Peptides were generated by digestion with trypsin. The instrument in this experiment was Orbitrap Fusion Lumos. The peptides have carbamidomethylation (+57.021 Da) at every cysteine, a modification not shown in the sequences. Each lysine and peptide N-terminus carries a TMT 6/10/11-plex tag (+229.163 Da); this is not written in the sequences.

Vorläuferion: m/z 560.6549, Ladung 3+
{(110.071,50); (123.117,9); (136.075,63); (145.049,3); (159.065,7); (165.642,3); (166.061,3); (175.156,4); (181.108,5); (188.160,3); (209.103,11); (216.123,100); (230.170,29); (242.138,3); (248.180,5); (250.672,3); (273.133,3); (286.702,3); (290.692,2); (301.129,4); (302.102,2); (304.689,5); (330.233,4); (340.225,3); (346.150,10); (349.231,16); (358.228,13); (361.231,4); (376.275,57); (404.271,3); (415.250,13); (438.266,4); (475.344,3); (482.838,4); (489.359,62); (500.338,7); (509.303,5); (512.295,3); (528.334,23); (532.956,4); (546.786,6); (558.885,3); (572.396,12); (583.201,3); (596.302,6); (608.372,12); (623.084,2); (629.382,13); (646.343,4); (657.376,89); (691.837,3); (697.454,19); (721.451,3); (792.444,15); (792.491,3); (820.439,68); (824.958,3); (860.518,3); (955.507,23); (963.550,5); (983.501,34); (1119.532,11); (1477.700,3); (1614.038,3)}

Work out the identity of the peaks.
m/z 376.275: y1 +K
m/z 489.359: y2 +L
m/z 697.454: y4 +HA
m/z 349.231: y4 2+
m/z 860.518: y5 +Y
m/z 512.295: y6 2+ +Y
m/z 358.228: b1 +Q
m/z 415.250: b2 +G
m/z 528.334: b3 +L
m/z 657.376: b4 +E
m/z 820.439: b5 +Y
m/z 983.501: b6 +Y
m/z 596.302: b8 2+ +HA
m/z 330.233: a1
m/z 500.338: a3
m/z 629.382: a4
m/z 792.444: a5
m/z 955.507: a6
m/z 181.108: int HA-CO
m/z 209.103: int HA
m/z 273.133: int YH-CO
m/z 301.129: int YH
m/z 110.071: immonium H
m/z 136.075: immonium Y
m/z 230.170: intact tag

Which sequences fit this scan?
QGLEYYHALK, probability 0.99